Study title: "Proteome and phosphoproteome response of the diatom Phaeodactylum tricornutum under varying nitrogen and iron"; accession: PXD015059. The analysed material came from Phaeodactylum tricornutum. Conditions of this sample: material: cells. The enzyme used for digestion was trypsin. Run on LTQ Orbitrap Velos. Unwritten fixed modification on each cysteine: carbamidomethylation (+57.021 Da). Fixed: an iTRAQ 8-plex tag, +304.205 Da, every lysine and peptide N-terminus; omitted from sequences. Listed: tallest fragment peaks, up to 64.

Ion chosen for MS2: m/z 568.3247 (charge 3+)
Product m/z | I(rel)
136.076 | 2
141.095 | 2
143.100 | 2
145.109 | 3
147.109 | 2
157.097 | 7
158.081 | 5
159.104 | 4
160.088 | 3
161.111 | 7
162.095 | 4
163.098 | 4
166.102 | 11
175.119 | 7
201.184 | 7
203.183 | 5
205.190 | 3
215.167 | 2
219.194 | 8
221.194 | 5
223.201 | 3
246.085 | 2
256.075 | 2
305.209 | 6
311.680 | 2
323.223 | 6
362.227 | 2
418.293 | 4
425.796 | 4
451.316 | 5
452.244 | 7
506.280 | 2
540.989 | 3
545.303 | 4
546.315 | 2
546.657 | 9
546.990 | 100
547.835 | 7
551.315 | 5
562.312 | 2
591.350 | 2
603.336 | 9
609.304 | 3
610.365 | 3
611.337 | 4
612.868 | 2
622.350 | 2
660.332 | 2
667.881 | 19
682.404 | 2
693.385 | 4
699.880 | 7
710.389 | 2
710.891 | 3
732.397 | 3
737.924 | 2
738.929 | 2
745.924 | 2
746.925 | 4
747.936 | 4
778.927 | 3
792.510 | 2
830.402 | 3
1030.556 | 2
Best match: LKEDSLSM[Oxidation]R (confidence 90%)
Theoretical neutral mass: 1701.9545 Da | Mass error: -1.3 ppm | Intensity explained: 40% | Source protein: MPN domain-containing protein (PTTT1_LOCUS51676, A0A8J9TEL0) | Neutral mass: 1701.952 Da
Peak labels: {"175.119": "y1", "609.304": "y5", "418.293": "b1", "425.796": "b2^2", "547.835": "b4^2", "591.350": "b5^2", "545.303": "y5-64", "660.332": "y6-64", "682.404": "b7-18^2", "546.990": "parent-64^3", "562.312": "parent-18^3", "305.209": "whole tag"}